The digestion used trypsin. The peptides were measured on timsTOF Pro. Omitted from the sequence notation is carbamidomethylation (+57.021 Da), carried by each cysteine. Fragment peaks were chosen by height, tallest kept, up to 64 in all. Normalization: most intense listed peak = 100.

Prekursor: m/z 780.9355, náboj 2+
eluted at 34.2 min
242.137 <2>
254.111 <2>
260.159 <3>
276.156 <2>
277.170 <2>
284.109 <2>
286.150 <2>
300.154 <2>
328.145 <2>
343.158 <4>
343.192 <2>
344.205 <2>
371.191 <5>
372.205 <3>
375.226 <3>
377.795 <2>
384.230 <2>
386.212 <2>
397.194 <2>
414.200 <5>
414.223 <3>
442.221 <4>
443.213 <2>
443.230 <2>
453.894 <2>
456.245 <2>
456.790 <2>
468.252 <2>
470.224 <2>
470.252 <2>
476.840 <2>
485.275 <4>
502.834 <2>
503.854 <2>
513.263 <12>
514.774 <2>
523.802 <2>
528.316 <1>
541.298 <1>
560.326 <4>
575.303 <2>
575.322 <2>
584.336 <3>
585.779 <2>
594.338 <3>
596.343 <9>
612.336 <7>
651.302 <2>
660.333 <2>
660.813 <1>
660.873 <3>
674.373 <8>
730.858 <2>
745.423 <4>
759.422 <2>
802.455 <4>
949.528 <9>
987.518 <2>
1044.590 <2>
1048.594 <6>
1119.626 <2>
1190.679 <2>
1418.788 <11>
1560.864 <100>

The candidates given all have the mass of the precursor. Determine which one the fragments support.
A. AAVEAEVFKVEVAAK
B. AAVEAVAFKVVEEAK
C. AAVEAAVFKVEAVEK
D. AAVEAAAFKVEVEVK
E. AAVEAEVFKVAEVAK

Answer: C
Number of matched b and y ions: 7 for A, 12 for B, 15 for C, 9 for D and 7 for E.

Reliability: confident
Assignments:
m/z 1560.864: prec
m/z 513.263: b6
m/z 1418.788: y13
m/z 949.528: y8
m/z 674.373: y6
m/z 612.336: b7
m/z 1048.594: y9
m/z 371.191: b4
m/z 560.326: y10^2
m/z 802.455: y7
m/z 485.275: b10-NH3^2
m/z 745.423: y14^2
m/z 584.336: a7
m/z 375.226: y3
m/z 300.154: internal AVE
m/z 1190.679: y11
m/z 276.156: y2
m/z 575.303: y5
m/z 1119.626: y10